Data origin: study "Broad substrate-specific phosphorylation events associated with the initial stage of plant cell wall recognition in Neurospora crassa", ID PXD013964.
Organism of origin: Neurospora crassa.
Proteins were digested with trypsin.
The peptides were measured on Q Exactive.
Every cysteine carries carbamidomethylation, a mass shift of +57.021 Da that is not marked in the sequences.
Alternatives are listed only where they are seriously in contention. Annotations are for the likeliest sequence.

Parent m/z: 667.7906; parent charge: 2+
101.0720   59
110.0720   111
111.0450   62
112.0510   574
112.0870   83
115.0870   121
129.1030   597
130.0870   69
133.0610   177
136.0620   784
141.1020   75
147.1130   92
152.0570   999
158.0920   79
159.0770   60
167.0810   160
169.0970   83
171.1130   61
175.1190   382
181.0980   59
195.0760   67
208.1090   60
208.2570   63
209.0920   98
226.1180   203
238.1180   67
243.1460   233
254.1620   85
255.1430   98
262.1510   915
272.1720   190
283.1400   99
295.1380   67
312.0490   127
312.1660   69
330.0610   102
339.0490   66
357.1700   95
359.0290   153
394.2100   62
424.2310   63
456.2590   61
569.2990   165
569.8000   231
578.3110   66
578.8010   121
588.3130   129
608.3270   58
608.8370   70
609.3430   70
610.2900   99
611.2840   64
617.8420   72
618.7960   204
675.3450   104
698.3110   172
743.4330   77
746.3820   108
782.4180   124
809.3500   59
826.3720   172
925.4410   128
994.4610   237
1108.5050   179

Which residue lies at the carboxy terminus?
That is arginine (R).

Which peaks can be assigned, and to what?
y(1)	175.1190
y(2)	262.1510
y(5)	611.2840
y(6)	698.3110
y(7)	826.3720
y(8)	925.4410
b(2)	243.1460
y(1)-NH3	158.0920
y(7)-NH3	809.3500
y(9)-H3PO4	994.4610
y(10)-H3PO4	1108.5050
b(2)-NH3	226.1180
b(3)-H3PO4	312.1660
precursor-H3PO4++	618.7960
Imm-Q	101.0720
Imm-R-NH3	112.0870

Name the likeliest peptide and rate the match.
KNS[Phospho]VQSFSDSR, 99%